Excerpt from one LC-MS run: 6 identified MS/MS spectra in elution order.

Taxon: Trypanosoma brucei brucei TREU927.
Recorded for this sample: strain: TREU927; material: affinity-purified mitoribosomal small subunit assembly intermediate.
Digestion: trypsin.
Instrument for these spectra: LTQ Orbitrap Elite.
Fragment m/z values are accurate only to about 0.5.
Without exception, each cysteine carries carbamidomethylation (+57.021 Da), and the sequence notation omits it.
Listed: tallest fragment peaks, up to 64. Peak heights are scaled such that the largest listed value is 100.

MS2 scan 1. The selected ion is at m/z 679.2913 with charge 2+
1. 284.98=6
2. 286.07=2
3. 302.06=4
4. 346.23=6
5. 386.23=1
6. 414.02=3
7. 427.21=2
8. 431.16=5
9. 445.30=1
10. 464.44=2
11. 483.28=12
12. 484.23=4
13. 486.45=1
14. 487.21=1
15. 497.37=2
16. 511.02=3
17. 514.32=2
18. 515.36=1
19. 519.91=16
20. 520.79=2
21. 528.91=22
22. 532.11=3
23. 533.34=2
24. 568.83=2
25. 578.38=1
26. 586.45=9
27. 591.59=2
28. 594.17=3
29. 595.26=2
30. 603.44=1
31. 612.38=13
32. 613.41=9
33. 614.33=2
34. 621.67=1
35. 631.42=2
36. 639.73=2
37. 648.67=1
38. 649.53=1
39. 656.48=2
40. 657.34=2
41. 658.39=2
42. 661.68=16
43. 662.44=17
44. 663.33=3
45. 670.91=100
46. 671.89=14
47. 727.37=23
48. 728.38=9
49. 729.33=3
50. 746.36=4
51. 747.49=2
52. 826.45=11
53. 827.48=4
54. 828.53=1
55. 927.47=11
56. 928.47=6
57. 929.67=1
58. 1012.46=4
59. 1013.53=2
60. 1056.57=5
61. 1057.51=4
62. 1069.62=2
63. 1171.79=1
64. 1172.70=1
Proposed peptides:
- WDETVDEHGNR - 0.99
Ions assigned:
727.37  y6
528.91  y9(2+)
519.91  y9-18(2+)
612.38  y5
483.28  y4
826.45  y7
927.47  y8
586.45  y10(2+)
346.23  y3
928.47  y8 isotope
1056.57  y9
431.16  b3
827.48  y7 isotope
746.36  b6
484.23  y4 isotope
1012.46  b8
302.06  b2
464.44  y8(2+)
747.49  b6 isotope
1013.53  b8 isotope
514.32  b4-18

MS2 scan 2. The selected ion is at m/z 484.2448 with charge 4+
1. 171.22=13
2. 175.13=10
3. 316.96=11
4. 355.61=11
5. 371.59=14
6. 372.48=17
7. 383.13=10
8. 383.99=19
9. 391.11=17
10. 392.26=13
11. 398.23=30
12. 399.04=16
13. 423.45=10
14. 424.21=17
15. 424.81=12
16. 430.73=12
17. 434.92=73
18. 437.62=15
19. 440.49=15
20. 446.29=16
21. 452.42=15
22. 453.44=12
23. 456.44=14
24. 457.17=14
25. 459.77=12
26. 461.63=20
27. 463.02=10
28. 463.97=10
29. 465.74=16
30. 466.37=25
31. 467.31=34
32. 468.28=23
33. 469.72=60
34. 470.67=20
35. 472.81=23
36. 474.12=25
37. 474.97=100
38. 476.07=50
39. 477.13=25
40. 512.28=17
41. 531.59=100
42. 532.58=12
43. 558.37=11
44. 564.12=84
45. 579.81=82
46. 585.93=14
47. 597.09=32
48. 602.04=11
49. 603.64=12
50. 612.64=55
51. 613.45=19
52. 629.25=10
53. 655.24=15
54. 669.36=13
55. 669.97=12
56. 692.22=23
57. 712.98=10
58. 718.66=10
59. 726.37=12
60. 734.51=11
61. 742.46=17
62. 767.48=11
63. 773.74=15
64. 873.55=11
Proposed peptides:
- VVHMCDMLTHLITAHR - 0.99
Ions assigned:
531.59  y9(2+)
474.97  y8(2+)
612.64  y15(3+) or b10(2+)
467.31  b4
597.09  y10(2+)
742.46  b6
669.36  b11(2+)
171.22  a2
734.51  y12(2+)
383.13  y3
175.13  y1

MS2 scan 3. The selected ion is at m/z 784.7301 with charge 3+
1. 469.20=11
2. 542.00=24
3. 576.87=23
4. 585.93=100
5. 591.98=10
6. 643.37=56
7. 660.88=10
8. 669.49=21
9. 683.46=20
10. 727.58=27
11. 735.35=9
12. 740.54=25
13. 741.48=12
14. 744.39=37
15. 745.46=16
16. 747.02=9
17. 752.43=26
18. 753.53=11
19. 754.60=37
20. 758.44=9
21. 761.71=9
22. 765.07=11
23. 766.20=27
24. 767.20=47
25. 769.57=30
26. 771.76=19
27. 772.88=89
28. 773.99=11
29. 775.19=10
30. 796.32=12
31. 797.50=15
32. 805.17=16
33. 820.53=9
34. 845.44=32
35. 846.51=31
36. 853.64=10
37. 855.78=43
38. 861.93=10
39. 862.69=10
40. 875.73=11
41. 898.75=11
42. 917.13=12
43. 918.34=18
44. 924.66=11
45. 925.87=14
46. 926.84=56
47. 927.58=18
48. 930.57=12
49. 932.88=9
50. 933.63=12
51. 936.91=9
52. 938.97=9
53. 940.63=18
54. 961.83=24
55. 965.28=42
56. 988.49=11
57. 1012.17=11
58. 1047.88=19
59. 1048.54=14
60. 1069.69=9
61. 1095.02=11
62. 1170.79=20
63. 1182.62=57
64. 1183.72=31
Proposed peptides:
- TDLGIPYHDAVPDLTTPELER - 0.90
Ions assigned:
585.93  y10(2+)
1182.62  b11
643.37  y5
926.84  y16(2+)
855.78  b16(2+)
744.39  y6
754.60  b14(2+)
845.44  y7
1183.72  b11 isotope
805.17  b15(2+)
745.46  y6 isotope
1012.17  y18(2+)
591.98  b11(2+)

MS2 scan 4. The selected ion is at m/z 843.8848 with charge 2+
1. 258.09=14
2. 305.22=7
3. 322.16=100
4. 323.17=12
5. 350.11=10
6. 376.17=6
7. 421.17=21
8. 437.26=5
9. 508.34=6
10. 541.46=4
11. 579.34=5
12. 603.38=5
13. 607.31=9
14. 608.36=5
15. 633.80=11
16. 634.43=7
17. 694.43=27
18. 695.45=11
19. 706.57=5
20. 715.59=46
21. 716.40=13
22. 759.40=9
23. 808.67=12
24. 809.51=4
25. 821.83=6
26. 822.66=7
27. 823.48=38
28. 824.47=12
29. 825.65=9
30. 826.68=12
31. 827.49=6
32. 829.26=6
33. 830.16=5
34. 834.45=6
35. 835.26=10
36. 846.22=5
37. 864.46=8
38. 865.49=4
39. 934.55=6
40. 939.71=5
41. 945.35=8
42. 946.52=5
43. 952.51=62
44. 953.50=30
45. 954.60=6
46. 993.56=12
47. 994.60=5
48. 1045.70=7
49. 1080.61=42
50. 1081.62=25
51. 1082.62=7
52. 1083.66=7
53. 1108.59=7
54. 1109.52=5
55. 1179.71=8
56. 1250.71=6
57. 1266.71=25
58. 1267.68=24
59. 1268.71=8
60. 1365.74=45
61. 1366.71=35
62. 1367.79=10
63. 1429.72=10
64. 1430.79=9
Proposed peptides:
- AWYWKEEWADFR - 0.99
Ions assigned:
322.16  y2
952.51  y7
715.59  y10(2+)
1365.74  b10
1080.61  y8
823.48  y6
1366.71  b10 isotope
953.50  y7 isotope
694.43  y5
1081.62  y8 isotope
1266.71  y9
1267.68  y9 isotope
421.17  b3
258.09  b2
993.56  b7
808.67  y11(2+)
824.47  y6 isotope
633.80  y9(2+)
695.45  y5 isotope
835.26  parent-18(2+)
1429.72  y10
1430.79  y10 isotope
607.31  b4
1179.71  b8
864.46  b6
305.22  y2-17
934.55  y7-18
508.34  y4
1250.71  b9
437.26  y3
579.34  a4
994.60  b7 isotope
865.49  b6 isotope

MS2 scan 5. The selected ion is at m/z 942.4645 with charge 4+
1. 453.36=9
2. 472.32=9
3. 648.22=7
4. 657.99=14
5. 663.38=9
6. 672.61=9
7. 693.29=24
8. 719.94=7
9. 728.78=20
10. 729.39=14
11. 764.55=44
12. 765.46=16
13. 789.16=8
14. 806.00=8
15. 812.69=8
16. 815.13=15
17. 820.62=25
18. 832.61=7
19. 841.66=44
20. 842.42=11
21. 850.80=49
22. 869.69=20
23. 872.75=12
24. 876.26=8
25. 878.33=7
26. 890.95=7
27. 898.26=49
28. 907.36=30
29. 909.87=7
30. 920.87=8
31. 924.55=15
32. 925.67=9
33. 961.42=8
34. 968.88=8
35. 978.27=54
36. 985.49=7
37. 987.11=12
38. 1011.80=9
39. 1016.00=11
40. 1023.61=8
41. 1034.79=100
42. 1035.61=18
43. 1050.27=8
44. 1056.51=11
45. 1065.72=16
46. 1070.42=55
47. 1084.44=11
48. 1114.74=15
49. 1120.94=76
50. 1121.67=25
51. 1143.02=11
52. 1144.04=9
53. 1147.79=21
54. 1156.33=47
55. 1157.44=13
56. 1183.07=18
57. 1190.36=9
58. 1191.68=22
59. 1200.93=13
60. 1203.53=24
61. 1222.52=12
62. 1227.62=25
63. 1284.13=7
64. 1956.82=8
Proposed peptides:
- ERGEPPEEVCMAAATALCGVVTLSEGAHSAAVLLDR - 0.90
Ions assigned:
1034.79  y20(2+) or y30(3+)
1120.94  y22(2+)
1070.42  y21(2+)
978.27  y19(2+)
850.80  b16(2+)
898.26  y18(2+)
1156.33  y23(2+)
764.55  b14(2+)
907.36  b8-17 or b17(2+)
1227.62  y25(2+)
693.29  b12(2+)
1191.68  y24(2+)
728.78  b13(2+)
869.69  y17(2+)
815.13  b15(2+)
924.55  b8
1114.74  b21(2+)
657.99  b11(2+)
987.11  b18(2+)
925.67  b8 isotope
472.32  b4
663.38  y13(2+)
1023.61  b9
648.22  b6-18

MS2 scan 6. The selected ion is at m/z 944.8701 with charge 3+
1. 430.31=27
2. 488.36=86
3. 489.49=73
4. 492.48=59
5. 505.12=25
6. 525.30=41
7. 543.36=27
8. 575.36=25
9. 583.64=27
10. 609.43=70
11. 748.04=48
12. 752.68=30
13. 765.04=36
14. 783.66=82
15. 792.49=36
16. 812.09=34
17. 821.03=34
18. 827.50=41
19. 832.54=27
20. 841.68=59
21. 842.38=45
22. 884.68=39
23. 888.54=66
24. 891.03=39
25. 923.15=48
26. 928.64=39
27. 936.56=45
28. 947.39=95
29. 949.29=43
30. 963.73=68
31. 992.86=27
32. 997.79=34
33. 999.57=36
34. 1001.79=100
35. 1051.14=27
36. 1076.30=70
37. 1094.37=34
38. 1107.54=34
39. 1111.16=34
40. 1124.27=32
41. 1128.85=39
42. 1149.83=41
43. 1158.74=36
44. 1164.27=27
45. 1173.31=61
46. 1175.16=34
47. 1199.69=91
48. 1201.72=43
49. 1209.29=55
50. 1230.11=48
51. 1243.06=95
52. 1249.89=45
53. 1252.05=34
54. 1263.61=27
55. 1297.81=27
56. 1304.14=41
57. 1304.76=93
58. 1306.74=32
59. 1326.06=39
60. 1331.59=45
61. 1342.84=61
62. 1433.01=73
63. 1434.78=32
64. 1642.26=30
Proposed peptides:
- ILSEGAALELPVIADVLQCGPVVSLLR - 0.90
Ions assigned:
488.36  y4
783.66  y7
1173.31  b23(2+)
1304.14  y25(2+)
1128.85  y10
1306.74  b13
543.36  a6
1164.27  b23-18(2+)